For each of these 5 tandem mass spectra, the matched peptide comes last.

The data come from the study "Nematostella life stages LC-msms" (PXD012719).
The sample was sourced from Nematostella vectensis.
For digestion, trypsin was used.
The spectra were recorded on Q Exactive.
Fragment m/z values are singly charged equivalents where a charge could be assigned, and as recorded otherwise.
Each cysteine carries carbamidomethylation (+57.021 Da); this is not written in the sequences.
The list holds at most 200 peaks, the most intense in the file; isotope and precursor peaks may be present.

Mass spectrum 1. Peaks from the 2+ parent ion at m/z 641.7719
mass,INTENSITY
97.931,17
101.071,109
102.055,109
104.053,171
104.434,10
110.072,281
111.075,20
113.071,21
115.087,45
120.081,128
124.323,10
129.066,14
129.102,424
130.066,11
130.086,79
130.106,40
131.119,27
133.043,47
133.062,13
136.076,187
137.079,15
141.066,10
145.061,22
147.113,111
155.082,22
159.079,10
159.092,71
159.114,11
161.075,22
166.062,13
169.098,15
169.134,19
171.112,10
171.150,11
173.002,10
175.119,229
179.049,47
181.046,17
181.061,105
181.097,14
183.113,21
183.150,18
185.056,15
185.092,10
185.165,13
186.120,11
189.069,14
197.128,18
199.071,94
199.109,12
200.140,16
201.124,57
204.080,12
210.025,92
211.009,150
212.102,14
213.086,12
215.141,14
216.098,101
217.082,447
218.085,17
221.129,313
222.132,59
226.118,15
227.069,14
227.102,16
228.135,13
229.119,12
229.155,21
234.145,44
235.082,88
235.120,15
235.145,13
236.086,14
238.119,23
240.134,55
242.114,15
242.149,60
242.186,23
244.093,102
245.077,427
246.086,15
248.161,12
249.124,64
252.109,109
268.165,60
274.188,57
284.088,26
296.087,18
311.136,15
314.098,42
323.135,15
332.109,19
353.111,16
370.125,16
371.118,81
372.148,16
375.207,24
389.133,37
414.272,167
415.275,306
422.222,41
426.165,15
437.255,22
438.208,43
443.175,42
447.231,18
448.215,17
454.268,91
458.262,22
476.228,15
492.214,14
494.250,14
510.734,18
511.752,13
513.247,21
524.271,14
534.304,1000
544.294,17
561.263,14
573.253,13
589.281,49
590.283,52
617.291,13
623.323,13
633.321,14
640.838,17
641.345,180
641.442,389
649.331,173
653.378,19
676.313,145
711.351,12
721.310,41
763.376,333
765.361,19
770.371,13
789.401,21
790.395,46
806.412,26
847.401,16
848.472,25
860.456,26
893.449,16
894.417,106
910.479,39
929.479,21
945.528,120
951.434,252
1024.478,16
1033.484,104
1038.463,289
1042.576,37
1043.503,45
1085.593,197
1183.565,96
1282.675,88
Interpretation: DESGMNDPYVR
Est. probability: 99%
Molecular formula: C52H79N15O21S; Matched intensity: 39%; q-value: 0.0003; Order not shown by the fragments: D1-E2
Matched peaks:
y1	175.119
y2	274.188
y3	437.255
y4	534.304
y5	649.331
y6	763.376
y7	894.417
y8	951.434
y8++	476.228
y9	1038.463
b2	245.077
b3	332.109
b4	389.133
y9-H2O++	510.734
b2-H2O	227.069
b3-H2O	314.098
b4-H2O	371.118
a2	217.082
SG internal	145.061
GM-CO internal	161.075
DP-CO internal	185.092
GM internal	189.069
DP internal	213.086
Imm-E	102.055
Imm-M	104.053
Imm-Y	136.076
Imm-Y isotope	137.079
a2 isotope	218.085

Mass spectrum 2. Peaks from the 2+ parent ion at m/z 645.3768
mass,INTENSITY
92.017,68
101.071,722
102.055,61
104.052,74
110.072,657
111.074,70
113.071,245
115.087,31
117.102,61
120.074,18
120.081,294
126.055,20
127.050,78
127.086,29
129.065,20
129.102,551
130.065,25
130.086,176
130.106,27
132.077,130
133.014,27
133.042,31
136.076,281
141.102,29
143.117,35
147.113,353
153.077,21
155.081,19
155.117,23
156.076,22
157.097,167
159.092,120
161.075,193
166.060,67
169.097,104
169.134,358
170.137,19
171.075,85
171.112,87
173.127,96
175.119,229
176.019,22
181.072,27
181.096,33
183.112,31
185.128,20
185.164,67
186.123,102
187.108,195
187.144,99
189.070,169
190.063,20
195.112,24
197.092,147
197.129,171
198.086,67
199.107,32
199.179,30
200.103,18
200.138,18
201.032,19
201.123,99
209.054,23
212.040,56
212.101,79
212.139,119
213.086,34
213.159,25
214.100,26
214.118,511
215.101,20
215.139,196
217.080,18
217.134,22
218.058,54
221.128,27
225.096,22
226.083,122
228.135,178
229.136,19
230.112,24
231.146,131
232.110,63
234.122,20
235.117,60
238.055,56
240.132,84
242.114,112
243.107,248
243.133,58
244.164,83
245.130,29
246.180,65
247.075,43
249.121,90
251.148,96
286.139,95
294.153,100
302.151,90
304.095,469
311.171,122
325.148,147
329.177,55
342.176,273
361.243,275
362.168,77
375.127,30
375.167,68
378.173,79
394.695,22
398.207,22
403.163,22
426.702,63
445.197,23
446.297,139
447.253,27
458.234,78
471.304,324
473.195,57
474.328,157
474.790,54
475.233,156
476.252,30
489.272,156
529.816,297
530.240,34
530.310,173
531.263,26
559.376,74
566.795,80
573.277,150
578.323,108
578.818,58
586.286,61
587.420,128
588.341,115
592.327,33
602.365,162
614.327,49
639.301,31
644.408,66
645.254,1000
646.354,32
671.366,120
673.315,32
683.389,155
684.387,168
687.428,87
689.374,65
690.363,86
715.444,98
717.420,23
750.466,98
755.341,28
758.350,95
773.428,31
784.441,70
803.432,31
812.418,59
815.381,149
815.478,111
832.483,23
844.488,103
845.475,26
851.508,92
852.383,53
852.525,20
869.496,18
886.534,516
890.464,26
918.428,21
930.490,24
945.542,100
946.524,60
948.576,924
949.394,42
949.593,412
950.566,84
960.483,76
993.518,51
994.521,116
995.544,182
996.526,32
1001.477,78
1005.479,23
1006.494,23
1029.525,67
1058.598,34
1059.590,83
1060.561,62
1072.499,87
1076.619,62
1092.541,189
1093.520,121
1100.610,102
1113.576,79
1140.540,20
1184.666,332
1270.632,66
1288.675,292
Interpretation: VNQPTYLITLK
Est. probability: 99%
Molecular formula: C60H100N14O17; Matched intensity: 24%; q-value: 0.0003; Order not shown by the fragments: V1-N2, P4-L7, T9-L10
Matched peaks:
y1	147.113
y3	361.243
y4	474.328
y8	948.576
y8++	474.790
b2	214.118
b3	342.176
y1-H2O	129.102
y1-NH3	130.086
y9-H2O++	529.816
y9-NH3++	530.310
b2-NH3	197.092
b3-NH3	325.148
a2	186.123
PTY internal	362.168
PTYLI internal	588.341
Imm-Q	101.071
Imm-Y	136.076
y1-H2O isotope	130.106

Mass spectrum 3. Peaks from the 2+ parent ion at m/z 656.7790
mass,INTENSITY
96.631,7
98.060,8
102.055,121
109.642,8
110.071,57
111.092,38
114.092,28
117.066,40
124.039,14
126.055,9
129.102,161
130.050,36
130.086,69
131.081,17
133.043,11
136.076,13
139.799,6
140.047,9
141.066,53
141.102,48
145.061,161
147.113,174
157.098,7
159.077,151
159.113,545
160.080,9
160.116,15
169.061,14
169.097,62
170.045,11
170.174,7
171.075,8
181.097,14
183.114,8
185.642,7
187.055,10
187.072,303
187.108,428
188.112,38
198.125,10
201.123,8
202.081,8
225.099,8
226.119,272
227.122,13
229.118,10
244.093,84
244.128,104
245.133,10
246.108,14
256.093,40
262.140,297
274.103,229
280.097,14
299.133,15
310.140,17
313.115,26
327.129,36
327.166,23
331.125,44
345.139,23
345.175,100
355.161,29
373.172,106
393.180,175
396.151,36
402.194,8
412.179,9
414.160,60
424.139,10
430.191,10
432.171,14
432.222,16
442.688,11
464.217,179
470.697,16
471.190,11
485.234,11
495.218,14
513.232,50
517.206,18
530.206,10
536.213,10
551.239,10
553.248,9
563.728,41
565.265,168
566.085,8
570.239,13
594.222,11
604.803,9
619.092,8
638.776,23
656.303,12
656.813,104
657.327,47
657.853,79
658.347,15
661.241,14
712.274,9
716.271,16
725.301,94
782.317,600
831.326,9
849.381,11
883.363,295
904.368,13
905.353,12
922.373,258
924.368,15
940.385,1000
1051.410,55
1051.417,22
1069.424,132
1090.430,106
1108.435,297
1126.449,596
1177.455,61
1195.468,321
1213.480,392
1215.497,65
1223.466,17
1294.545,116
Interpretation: VSGEGTGCTAMDK
Est. probability: 99%
Molecular formula: C50H85N15O22S2; Matched intensity: 84%; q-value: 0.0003; Order not shown by the fragments: none
Matched peaks:
y1	147.113
y2	262.140
y3	393.180
y4	464.217
y5	565.265
y6	725.301
y7	782.317
y8	883.363
y9	940.385
y9++	470.697
y10	1069.424
y11	1126.449
y11++	563.728
y12	1213.480
b2	187.108
b3	244.128
b4	373.172
b5	430.191
b11	1051.417
y1-H2O	129.102
y1-NH3	130.086
y9-H2O	922.373
y11-H2O	1108.435
y12-H2O	1195.468
b2-H2O	169.097
b3-H2O	226.119
b4-H2O	355.161
b5-H2O	412.179
b6-H2O	513.232
b9-H2O	831.326
a2	159.113
a4	345.175
SG-CO internal	117.066
GT-CO internal	131.081
GT-H2O internal	141.066
SG internal	145.061
GT internal	159.077
GE-H2O internal	169.061
GE internal	187.072
GEG internal	244.093
SGE-H2O internal	256.093
SGE internal	274.103
SGEG internal	331.125
GEGT internal	345.139
Imm-E	102.055
Imm-C(cam)	133.043
GT internal isotope	160.080
a2 isotope	160.116
b2 isotope	188.112
b3-H2O isotope	227.122
b3 isotope	245.133

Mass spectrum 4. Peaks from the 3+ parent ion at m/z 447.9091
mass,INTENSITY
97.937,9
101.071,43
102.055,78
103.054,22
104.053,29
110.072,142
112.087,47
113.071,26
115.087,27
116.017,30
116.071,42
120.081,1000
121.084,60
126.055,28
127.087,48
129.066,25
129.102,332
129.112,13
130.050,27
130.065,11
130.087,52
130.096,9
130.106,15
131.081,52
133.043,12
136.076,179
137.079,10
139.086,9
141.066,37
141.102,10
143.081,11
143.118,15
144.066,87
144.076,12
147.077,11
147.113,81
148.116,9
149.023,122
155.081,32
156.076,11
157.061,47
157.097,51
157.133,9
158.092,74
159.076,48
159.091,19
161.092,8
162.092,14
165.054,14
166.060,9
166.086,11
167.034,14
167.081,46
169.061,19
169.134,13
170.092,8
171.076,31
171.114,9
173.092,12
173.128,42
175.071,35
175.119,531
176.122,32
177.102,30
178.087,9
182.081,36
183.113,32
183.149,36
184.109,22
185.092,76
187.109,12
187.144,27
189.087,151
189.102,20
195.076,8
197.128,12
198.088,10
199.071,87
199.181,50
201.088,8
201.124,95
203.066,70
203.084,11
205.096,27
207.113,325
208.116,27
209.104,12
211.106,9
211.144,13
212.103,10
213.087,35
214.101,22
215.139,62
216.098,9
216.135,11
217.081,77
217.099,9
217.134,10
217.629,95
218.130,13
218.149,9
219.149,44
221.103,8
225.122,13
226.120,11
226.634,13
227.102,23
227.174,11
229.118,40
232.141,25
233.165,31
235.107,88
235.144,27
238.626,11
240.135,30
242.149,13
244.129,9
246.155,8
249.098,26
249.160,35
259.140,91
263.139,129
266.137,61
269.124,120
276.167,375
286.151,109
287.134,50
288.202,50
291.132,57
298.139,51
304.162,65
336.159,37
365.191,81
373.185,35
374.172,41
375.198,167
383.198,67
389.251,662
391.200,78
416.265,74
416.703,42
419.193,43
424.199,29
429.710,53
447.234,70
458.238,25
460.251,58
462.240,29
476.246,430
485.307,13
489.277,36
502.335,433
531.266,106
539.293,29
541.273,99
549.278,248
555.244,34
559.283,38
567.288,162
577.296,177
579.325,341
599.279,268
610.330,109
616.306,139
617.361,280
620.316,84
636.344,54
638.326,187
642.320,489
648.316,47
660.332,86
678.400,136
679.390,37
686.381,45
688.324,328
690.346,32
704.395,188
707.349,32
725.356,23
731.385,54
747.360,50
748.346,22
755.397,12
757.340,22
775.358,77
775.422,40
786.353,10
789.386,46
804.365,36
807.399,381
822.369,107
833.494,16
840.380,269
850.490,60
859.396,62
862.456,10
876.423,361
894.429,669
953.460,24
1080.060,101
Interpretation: ERPPSASDLITR
Est. probability: 99%
Molecular formula: C56H96N18O20; Matched intensity: 28%; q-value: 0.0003; Order not shown by the fragments: E1-R2
Matched peaks:
y1	175.119
y2	276.167
y3	389.251
y4	502.335
y5	617.361
y6	704.395
y8	862.456
b2	286.151
b5	567.288
b6	638.326
b7	725.356
b8	840.380
b9	953.460
y1-NH3	158.092
y2-NH3	259.140
y4-NH3	485.307
y6-H2O	686.381
b2-NH3	269.124
b3-H2O	365.191
b5-H2O	549.278
b6-H2O	620.316
b7-H2O	707.349
b8-H2O	822.369
a1	102.055
a5	539.293
a6	610.330
PPSASD internal	555.244
Imm-R-NH3	112.087
Imm-R	129.112
y1 isotope	176.122

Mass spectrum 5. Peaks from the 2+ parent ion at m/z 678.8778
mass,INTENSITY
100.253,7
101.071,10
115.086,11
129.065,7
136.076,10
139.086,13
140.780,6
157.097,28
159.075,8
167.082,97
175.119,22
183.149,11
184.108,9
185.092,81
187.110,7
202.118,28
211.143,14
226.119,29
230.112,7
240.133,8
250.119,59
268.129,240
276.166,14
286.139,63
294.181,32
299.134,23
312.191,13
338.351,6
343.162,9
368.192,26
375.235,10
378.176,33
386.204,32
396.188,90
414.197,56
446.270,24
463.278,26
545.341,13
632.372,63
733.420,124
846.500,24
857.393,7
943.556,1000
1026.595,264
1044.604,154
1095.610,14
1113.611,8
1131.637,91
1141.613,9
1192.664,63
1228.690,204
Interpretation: GAPSTPLTSVAVTR
Est. probability: 99%
Molecular formula: C58H101N17O20; Matched intensity: 88%; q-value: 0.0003; Order not shown by the fragments: G1-A2
Matched peaks:
y1	175.119
y2	276.166
y3	375.235
y4	446.270
y5	545.341
y6	632.372
y7	733.420
y8	846.500
y9	943.556
y10	1044.604
y11	1131.637
y12	1228.690
b2	129.065
b3	226.119
b5	414.197
y9-H2O++	463.278
y10-H2O	1026.595
b5-H2O	396.188
a2	101.071
a5	386.204
PS-CO internal	157.097
PS-H2O internal	167.082
PL-CO internal	183.149
PS internal	185.092
PL internal	211.143
PST-H2O internal	268.129
PST internal	286.139
TPL-H2O internal	294.181
TPL internal	312.191